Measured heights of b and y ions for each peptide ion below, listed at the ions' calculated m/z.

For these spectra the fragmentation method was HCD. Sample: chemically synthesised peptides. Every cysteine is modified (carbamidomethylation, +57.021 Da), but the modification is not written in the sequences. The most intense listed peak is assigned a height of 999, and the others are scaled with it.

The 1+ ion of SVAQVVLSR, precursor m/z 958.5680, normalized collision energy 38
-----
175.119; 629 "y1"
187.108; 679 "b2"
258.145; 310 "b3"
262.151; 160 "y2"
375.235; 140 "y3"
386.203; 999 "b4"
474.303; 80 "y4"
485.272; 679 "b5"
584.340; 160 "b6"
701.430; 60 "y6"
772.468; 90 "y7"
-----

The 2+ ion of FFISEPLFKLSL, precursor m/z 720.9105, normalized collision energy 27
-----
132.102; 60 "y1"
219.134; 170 "y2"
295.144; 939 "b2"
332.218; 30 "y3"
408.228; 180 "b3"
409.263; 40 "y7^2+"
460.313; 180 "y4"
495.260; 70 "b4"
573.842; 40 "y10^2+"
607.381; 90 "y5"
624.303; 100 "b5"
655.363; 40 "b11^2+"
817.518; 999 "y7"
834.440; 20 "b7"
946.561; 140 "y8"
981.508; 40 "b8"
1033.593; 529 "y9"
1109.603; 40 "b9"
1146.677; 350 "y10"
1222.687; 110 "b10"
1309.719; 30 "b11"
-----

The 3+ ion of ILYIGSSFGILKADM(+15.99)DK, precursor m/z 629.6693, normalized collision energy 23
-----
227.175; 210 "b2"
390.239; 100 "b3"
503.323; 20 "b4"
620.816; 20 "y11^2+"
664.332; 50 "y12^2+"
692.842; 509 "y13^2+"
749.385; 300 "y14^2+"
830.916; 999 "y15^2+"
836.418; 10 "y7"
887.458; 110 "y16^2+"
-----

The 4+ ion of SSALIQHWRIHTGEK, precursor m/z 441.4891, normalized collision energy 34
-----
147.113; 829 "y1"
175.071; 370 "b2"
246.108; 60 "b3"
276.155; 100 "y2"
333.177; 290 "y3"
359.193; 60 "b4"
388.540; 70 "y9^3+"
420.738; 90 "y7^2+"
431.227; 60 "y10^3+"
434.225; 500 "y4"
462.240; 120 "b8^2+"
468.921; 290 "y11^3+"
506.616; 180 "y12^3+"
513.778; 360 "y8^2+"
530.295; 80 "y13^3+"
559.306; 320 "y14^3+"
571.283; 150 "y5"
582.307; 999 "y9^2+"
646.336; 759 "y10^2+"
684.367; 130 "y6"
702.878; 979 "y11^2+"
759.420; 390 "y12^2+"
794.939; 50 "y13^2+"
840.469; 120 "y7"
1026.548; 240 "y8"
1163.607; 90 "y9"
-----

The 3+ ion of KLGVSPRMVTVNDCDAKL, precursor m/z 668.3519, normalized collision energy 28
-----
132.102; 28 "y1"
242.186; 83 "b2"
260.197; 194 "y2"
331.234; 194 "y3"
398.276; 28 "b4"
535.313; 55 "b10^2+"
584.847; 83 "b11^2+"
606.292; 111 "y5"
641.869; 55 "b12^2+"
699.382; 166 "b13^2+"
721.319; 28 "y6"
759.874; 28 "y13^2+"
779.397; 55 "b14^2+"
803.390; 166 "y14^2+"
835.361; 55 "y7"
836.911; 389 "b15^2+"
852.924; 55 "y15^2+"
872.429; 389 "b16^2+"
881.435; 999 "y16^2+"
937.977; 666 "y17^2+"
-----